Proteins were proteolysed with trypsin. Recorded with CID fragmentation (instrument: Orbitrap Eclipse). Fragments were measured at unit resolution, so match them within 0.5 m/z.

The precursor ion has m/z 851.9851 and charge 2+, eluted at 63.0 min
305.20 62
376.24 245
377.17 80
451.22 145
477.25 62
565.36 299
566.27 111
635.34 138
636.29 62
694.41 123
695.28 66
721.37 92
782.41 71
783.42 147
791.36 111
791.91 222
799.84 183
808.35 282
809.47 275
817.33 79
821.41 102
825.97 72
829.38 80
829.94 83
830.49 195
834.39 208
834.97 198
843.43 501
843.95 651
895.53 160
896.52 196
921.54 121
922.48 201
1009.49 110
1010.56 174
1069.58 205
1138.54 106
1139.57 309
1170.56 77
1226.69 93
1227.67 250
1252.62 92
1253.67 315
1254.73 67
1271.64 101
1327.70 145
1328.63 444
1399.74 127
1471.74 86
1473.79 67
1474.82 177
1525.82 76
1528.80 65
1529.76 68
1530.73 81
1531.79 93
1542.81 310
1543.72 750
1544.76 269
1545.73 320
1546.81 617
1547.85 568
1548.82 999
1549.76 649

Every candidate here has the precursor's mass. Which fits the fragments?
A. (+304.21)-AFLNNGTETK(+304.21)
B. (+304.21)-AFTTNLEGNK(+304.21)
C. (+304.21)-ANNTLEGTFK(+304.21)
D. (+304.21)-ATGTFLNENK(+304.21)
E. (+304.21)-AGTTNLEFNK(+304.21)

D, i.e. (+304.21)-ATGTFLNENK(+304.21). Matched fragment ions of the b and y series: 8 for A, 6 for B, 4 for C, 15 for D and 8 for E.

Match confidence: near certain, 99%
Ions assigned:
b1	376.24
b1 iso1	377.17
y1	451.22
b2	477.25
y2	565.36
y2 iso1	566.27
b4	635.34
b4 iso1	636.29
y3	694.41
y3 iso1	695.28
b5	782.41
y4-NH3	791.36
y4	808.35
precursor-H2O 2+	843.43
precursor-NH3 2+	843.95
b6	895.53
y5	921.54
b7	1009.49
b8	1138.54
y8	1226.69
b9	1252.62
y9	1327.70